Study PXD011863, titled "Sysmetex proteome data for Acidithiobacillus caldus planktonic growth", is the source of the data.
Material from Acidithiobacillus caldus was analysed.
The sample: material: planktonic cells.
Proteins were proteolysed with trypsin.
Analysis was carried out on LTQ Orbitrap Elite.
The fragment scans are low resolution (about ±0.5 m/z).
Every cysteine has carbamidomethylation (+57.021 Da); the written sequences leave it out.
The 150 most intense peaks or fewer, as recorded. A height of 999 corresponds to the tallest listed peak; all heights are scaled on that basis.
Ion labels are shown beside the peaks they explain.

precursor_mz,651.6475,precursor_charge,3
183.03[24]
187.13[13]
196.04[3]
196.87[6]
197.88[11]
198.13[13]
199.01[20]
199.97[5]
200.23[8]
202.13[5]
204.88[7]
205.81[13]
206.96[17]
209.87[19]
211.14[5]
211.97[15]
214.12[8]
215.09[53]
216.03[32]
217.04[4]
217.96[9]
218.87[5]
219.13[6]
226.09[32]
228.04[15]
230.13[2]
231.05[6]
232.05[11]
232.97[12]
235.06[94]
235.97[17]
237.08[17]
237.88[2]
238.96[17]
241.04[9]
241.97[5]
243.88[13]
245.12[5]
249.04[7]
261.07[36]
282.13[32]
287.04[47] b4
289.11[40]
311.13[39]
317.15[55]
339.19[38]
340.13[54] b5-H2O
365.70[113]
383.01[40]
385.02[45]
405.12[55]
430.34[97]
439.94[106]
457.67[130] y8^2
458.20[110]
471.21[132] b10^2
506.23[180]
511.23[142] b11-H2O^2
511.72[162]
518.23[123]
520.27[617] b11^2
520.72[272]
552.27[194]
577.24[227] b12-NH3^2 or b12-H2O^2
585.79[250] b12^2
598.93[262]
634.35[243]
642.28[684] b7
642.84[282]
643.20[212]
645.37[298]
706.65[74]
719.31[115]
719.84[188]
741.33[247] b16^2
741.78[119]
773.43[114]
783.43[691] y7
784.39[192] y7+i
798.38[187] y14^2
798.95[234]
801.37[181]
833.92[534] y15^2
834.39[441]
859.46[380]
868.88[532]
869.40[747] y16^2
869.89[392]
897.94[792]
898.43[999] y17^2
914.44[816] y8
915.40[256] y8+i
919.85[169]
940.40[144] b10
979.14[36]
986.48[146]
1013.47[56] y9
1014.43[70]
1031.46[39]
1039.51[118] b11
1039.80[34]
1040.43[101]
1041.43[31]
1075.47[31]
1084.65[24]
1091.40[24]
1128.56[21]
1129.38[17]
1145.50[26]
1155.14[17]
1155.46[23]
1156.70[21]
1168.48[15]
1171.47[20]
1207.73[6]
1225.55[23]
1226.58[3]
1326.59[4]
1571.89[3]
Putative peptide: SAGAAFHSPNVMGT(-18.01)GIYYK
Posterior probability: 0.85
Runners-up: none found
Modifications: dehydration on T14
Chemical formula: C89H129N23O25S
Error: -2.2 ppm
Intensity explained: 47%
Bonds covered: 9 of 18
Measured neutral mass: 1951.921 Da
Order not shown by the fragments: S1-A2, F6-H7, S8-N10, G13-I16, Y17-K19